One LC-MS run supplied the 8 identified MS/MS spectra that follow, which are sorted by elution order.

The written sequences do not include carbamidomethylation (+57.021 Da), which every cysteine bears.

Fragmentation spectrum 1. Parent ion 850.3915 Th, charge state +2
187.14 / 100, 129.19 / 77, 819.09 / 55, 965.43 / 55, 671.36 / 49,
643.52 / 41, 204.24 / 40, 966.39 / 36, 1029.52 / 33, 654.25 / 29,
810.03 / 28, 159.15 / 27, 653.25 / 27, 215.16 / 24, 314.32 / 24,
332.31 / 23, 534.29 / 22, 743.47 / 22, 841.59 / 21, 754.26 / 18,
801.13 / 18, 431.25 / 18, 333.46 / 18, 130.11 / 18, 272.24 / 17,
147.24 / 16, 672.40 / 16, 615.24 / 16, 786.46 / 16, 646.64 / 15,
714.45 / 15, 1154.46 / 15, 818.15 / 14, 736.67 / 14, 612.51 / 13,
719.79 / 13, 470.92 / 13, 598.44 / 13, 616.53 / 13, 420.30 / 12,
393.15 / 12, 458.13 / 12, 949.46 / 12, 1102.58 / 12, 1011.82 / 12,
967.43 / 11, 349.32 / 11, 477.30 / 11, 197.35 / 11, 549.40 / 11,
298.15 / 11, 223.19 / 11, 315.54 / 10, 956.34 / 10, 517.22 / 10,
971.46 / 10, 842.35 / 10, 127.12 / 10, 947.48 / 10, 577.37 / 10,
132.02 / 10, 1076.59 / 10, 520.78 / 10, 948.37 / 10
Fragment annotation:
- y1+, 147.24
- y3+, 420.30
- y4+, 477.30
- y9+, 1029.52
- y14++, 786.46
- b11++, 612.51
- y1-H2O+, 129.19
- b5-NH3+ or y5-NH3+, 517.22
- y5+ or b5+, 534.29
- b6-NH3+ or y6-NH3+, 654.25
- y6+ or b6+, 671.36
- parent-H2O++, 841.59
- immonium W, 159.15
Match: KGFNSHPM[+15.9949]NHGGSWK
Confidence: fairly confident
Competing matches: KGFNSHPMNH[+15.9949]GGSWK - doubtful
Positional isomers that this scan does not fully resolve.
Cleavages seen: 5 of 14

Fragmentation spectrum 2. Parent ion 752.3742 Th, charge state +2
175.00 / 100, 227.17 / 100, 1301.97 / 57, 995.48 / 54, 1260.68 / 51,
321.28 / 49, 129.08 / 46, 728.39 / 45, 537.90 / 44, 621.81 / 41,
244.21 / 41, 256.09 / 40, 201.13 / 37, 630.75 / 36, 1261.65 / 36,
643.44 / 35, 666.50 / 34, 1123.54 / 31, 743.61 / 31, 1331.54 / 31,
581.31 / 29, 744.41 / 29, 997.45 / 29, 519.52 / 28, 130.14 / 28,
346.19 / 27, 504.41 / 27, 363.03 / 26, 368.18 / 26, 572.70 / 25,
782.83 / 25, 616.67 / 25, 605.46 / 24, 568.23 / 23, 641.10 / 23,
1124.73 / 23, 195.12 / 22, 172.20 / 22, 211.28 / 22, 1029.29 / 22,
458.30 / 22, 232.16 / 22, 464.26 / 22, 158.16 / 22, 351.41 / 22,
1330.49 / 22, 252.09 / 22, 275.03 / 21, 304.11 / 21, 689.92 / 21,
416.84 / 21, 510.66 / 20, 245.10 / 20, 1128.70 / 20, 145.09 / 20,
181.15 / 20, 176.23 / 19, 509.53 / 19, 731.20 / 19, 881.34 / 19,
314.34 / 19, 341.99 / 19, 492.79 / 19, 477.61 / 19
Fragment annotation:
- y1+, 175.00
- y10+, 995.48
- y11+, 1123.54
- y12+, 1260.68
- y12++, 630.75
- b2+, 244.21
- y1-NH3+, 158.16
- b2-NH3+, 227.17
- a5+, 568.23
- parent-H2O++, 743.61
- y11+ isotope, 1124.73
- y12+ isotope, 1261.65
Match: SRHQSQGFGSTGVR
Confidence: fairly confident
Competing matches: -
Cleavages seen: 4 of 13

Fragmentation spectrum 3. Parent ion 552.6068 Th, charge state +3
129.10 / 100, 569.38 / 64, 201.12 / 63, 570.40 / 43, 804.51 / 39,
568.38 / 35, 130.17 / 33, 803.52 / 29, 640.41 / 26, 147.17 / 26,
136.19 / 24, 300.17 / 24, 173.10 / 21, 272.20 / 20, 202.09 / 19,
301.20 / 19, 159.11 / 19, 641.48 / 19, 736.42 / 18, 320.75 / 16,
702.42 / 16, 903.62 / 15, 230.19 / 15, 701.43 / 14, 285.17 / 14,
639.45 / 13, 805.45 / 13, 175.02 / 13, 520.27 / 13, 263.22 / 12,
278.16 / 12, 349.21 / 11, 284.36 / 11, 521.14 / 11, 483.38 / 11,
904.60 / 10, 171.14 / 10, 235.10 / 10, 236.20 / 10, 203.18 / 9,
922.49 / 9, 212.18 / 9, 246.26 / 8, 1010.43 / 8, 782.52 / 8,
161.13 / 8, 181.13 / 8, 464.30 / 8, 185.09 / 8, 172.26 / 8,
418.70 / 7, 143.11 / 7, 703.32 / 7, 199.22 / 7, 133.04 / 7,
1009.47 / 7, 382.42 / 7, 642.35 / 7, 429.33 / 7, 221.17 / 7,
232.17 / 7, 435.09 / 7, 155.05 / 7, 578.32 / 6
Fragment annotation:
- y1+, 147.17
- y2+, 278.16
- y3+, 349.21
- y4+, 464.30
- y5+, 578.32
- y7+, 736.42
- y8+, 922.49
- y9+, 1009.47
- y1-H2O+, 129.10
- b2-NH3+, 199.22
- b3-NH3+, 300.17
- immonium W, 159.11
Match: KSTTKTSWGTNDAMK
Confidence: confident
Competing matches: -
Cleavages seen: 8 of 14

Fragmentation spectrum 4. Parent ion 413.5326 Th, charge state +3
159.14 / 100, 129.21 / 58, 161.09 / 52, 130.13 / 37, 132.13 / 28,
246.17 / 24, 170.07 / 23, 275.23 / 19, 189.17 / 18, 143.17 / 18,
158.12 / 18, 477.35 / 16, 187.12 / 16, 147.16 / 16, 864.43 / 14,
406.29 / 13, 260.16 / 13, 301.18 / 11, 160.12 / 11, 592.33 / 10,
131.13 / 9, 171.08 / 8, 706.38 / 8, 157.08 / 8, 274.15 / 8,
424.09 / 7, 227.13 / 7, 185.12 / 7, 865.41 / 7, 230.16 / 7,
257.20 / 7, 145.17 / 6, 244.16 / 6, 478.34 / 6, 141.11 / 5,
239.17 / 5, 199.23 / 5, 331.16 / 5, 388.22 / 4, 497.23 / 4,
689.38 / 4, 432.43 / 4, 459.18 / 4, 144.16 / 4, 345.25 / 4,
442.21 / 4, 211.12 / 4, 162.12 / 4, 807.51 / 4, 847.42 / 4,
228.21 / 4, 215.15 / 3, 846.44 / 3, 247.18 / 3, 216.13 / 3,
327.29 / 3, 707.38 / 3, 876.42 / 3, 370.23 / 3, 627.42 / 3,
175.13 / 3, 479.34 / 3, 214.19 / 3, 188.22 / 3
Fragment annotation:
- y1+, 147.16
- y2+, 275.23
- y3+, 406.29
- y4+, 477.35
- y5+, 592.33
- y6+, 706.38
- y7+, 807.51
- y8+, 864.43
- b2+, 189.17
- y1-H2O+, 129.21
- y2-H2O+, 257.20
- y6-NH3+, 689.38
- y8-H2O+, 846.44
- a2+, 161.09
- immonium W, 159.14
- y4+ isotope, 478.34
- y6+ isotope, 707.38
- y8+ isotope, 865.41
Match: TSWGTNDAMKK
Confidence: confident
Competing matches: -
Cleavages seen: 9 of 10

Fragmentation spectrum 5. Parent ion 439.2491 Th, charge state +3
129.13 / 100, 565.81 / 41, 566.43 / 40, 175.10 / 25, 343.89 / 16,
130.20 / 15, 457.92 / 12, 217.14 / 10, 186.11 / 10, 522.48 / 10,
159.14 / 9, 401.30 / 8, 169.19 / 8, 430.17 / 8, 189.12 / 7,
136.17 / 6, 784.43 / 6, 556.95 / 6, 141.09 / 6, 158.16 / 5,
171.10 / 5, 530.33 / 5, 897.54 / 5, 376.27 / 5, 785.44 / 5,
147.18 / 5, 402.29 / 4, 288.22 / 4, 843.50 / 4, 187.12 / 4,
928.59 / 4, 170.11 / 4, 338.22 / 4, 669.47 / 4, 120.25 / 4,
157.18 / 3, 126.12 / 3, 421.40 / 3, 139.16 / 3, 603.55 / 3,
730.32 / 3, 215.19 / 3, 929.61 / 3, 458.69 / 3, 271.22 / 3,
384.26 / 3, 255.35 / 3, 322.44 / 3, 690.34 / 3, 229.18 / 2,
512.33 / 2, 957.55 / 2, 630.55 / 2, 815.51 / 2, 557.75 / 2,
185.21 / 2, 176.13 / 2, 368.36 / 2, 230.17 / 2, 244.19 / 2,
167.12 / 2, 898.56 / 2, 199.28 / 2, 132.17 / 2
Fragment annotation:
- y1+, 175.10
- y2+, 288.22
- y3+, 401.30
- y4+, 530.33
- y5++, 343.89
- y7++, 457.92
- y8++, 522.48
- y9++, 565.81
- b2+, 186.11
- y4-H2O+, 512.33
Match: GKSEIDRELLR
Confidence: confident
Competing matches: -
Cleavages seen: 8 of 10 | Protein match: ATP-dependent 6-phosphofructokinase (pfkA, A0A1G5HEW4)

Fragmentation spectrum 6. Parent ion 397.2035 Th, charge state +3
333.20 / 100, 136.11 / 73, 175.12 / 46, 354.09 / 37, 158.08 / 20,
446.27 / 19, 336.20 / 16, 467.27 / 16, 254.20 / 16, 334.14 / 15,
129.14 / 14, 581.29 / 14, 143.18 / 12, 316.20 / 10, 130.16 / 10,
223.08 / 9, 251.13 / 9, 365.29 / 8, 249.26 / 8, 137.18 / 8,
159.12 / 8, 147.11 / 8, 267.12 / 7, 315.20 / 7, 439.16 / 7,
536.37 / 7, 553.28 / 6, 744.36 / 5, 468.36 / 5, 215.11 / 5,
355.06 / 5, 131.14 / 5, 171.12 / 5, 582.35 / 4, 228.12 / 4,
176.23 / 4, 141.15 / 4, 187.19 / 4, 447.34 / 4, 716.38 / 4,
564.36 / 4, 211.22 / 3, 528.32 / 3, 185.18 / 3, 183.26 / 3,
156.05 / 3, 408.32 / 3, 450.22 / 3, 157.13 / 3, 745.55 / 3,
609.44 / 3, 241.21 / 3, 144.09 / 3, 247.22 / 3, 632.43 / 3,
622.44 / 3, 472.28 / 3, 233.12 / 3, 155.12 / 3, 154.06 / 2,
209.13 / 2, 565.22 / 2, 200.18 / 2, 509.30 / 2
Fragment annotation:
- y1+, 175.12
- y3+, 333.20
- y4+, 446.27
- y5+, 609.44
- b3+, 354.09
- b4+, 467.27
- b5+, 581.29
- b6+, 744.36
- y1-NH3+, 158.08
- y3-H2O+, 315.20
- y3-NH3+, 316.20
- b3-H2O+, 336.20
- immonium Y, 136.11
- b3+ isotope, 355.06
- y4+ isotope, 447.34
- b4+ isotope, 468.36
- b5+ isotope, 582.35
- b6+ isotope, 745.55
Match: SEHLNYLGTR
Confidence: confident
Competing matches: -
Cleavages seen: 6 of 9

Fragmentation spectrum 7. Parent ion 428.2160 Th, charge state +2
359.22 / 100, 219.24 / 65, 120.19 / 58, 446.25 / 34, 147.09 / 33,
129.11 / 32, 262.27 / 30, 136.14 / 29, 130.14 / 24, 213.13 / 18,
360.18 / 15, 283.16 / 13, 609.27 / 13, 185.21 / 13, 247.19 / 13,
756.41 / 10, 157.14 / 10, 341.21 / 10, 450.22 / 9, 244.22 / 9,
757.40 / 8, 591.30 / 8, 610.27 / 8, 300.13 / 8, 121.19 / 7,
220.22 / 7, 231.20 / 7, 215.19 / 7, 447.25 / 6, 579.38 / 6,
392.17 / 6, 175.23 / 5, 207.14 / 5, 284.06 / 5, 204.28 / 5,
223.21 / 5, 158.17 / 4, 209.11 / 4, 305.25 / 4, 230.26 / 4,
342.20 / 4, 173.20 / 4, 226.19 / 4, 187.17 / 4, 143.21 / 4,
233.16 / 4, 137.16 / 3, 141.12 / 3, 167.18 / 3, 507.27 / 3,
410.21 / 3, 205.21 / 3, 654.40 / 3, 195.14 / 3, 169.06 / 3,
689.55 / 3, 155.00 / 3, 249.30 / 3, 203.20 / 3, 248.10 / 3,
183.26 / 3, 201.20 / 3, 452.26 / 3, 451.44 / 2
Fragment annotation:
- y1+, 147.09
- y2+, 262.27
- y3+, 359.22
- y4+, 446.25
- y5+, 609.27
- y6+, 756.41
- b2+, 247.19
- b3+, 410.21
- y1-H2O+, 129.11
- y2-H2O+, 244.22
- y3-H2O+, 341.21
- y5-H2O+, 591.30
- b3-H2O+, 392.17
- a2+, 219.24
- immonium F, 120.19
- immonium Y, 136.14
- y3+ isotope, 360.18
- y4+ isotope, 447.25
Match: VFYSPDK
Confidence: confident
Competing matches: -
Cleavages seen: 6 of 6

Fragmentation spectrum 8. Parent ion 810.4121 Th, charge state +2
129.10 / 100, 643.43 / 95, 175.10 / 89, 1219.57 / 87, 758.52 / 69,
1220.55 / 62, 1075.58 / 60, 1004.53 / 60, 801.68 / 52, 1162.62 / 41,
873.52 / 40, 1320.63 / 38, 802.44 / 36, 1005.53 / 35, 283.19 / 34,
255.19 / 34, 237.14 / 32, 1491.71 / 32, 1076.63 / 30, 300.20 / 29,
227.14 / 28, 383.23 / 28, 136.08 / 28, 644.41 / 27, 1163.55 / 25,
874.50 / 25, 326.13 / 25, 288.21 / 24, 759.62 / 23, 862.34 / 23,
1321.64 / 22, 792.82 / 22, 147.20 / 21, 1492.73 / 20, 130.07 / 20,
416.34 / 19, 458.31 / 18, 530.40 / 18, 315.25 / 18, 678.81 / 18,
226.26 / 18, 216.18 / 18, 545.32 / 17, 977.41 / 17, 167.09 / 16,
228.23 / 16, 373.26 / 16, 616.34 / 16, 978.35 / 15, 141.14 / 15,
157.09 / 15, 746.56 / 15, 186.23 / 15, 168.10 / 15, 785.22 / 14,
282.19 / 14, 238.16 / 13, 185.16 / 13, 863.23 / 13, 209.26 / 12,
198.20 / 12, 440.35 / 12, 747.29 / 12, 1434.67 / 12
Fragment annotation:
- y1+, 175.10
- y2+, 288.21
- y3+, 416.34
- y4+, 530.40
- y5+, 643.43
- y6+, 758.52
- y7+, 873.52
- y10+, 1162.62
- y11+, 1219.57
- y12+, 1320.63
- y13+, 1434.67
- y14+, 1491.71
- y14++, 746.56
- b2+, 186.23
- b3+, 300.20
- b5+, 458.31
- b8+, 747.29
- b9+, 862.34
- b10+, 977.41
- y1-H2O+, 157.09
- b3-H2O+, 282.19
- b3-NH3+, 283.19
- b4-H2O+, 383.23
- b5-H2O+, 440.35
- a4+, 373.26
- parent-H2O++, 801.68
- y5+ isotope, 644.41
- y6+ isotope, 759.62
- b9+ isotope, 863.23
- y7+ isotope, 874.50
- y10+ isotope, 1163.55
- y11+ isotope, 1220.55
- y12+ isotope, 1321.64
- y14+ isotope, 1492.73
Match: KGNTGAAM[+15.9949]DDLNKLR
Confidence: confident
Competing matches: -
Cleavages seen: 12 of 14

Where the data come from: Biological source: Flavobacterium sp. 316. The sample: strain: DSM2064 (UW101); treatment: phosphate deplete; dose: 50 µM KH2PO4; medium: Minimal A medium with glucose. Digestion: trypsin. The instrument used was Orbitrap Fusion ETD. Fragment tolerance: 0.5 m/z.